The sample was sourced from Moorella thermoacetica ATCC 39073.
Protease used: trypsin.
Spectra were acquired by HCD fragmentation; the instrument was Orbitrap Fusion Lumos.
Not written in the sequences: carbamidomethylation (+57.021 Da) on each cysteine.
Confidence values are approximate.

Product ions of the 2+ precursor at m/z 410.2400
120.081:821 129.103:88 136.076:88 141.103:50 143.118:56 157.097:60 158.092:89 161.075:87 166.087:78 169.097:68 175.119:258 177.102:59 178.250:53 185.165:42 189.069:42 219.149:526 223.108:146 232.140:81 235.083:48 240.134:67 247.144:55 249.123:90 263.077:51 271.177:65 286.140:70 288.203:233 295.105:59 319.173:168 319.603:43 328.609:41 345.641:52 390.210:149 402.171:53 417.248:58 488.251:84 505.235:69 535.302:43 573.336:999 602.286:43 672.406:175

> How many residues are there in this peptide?
Length: 7 residues.

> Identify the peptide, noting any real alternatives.
FVGVELR
Estimated probability: 0.99

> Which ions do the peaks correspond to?
573.336 -> y5, 120.081 -> F immonium, 219.149 -> a2, 175.119 -> y1, 288.203 -> y2, 672.406 -> y6, 158.092 -> y1-NH3, 129.103 -> internal VG-CO, 286.140 -> internal GVE, 271.177 -> y2-NH3, 157.097 -> internal VG, 417.248 -> y3, 247.144 -> b2

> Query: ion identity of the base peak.
The ion at m/z 573.336 is y5, corresponding to the last 5 residues (GVELR), charge 1+.

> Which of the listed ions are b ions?
b2.

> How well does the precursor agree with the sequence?
theoretical_mz=410.2398; error=+0.5 ppm.